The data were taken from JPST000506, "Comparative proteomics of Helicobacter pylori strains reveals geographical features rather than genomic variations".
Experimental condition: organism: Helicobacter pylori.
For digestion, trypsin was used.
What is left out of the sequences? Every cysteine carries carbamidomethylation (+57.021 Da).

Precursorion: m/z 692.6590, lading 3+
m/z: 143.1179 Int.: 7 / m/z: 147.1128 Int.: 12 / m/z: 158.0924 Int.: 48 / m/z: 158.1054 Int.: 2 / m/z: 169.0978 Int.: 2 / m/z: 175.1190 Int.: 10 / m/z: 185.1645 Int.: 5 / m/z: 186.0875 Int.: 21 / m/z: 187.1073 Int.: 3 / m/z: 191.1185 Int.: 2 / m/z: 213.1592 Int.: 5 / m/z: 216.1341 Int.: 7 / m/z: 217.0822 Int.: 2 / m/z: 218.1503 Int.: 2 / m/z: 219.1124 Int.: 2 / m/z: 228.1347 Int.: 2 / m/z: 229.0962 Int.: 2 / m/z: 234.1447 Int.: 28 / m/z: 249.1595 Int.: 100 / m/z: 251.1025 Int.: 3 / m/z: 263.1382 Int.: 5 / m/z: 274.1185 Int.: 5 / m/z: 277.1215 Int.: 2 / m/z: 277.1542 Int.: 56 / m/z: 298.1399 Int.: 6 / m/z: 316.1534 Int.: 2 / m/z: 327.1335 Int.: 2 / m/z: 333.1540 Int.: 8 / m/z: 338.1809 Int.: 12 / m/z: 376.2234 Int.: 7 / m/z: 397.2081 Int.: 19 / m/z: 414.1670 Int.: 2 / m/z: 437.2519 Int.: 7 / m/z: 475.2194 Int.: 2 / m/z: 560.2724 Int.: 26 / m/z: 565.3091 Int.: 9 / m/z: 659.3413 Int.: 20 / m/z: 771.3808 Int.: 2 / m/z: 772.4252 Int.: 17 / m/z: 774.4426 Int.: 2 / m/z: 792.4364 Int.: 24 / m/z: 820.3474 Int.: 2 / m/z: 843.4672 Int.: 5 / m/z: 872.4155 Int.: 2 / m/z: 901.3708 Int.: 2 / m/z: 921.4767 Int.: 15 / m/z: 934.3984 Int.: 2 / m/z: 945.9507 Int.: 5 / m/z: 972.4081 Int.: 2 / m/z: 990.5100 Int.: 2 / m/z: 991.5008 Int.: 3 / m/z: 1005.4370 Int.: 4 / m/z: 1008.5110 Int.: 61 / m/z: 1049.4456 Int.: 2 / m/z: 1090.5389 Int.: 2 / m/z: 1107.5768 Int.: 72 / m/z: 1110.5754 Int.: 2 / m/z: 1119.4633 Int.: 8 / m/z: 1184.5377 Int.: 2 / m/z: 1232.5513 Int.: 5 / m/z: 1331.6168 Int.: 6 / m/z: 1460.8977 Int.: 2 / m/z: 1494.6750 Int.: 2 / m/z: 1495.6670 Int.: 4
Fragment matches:
* 147.11 = y1
* 234.14 = y2
* 397.21 = y3
* 560.27 = y4
* 659.34 = y5
* 772.43 = y6
* 843.47 = y7
* 872.42 = y14^2+
* 945.95 = y15^2+
* 186.09 = b2
* 333.15 = b3
* 1005.44 = b8
* 1119.46 = b9
* 216.13 = y2-H2O
* 158.09 = a2
* 414.17 = int. YYS
Sequences that fit:
1. NAFEEREENNALVYYSK 99%
Modifications: none | Molecular formula: C91H134N24O32 | Theoretical neutral mass: 2074.9596 Da | Error: -2.1 ppm | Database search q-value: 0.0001 | Order taken from the database: N1-A2, E4-E8
Another precursor seems to contribute: YIVSEVQQVYR (2+), giving y1 175.12, b2 277.15, y2 338.18, b3 376.22, y3 437.25, y4 565.31, y6 792.44, y7 921.48, y8 1008.51, y9 1107.58